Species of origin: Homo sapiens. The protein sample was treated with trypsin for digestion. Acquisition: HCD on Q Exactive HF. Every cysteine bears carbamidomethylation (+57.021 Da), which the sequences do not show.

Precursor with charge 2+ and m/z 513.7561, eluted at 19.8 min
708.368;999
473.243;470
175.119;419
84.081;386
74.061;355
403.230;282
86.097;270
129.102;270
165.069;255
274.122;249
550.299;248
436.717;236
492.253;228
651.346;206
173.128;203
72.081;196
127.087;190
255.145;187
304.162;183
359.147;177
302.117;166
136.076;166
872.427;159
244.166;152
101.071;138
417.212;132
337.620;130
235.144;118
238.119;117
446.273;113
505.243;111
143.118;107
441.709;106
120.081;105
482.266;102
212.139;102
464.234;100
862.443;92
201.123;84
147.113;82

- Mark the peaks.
  imm(V): 72.081
imm(T): 74.061
imm(F): 120.081
y1: 175.119
b2-CH4SO: 255.145
b2-NH3: 302.117
y2: 304.162
y3: 403.230
precursor-NH3^2: 505.243
y4: 550.299
y5: 651.346
y6: 708.368
y7-NH3: 862.443

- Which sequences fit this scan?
    M[Oxidation]K[Carbamyl]GTFVER (85%)

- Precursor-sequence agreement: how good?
  Theoretical m/z = 513.7555, thus error = +1.2 ppm.

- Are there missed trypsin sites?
  No site was missed.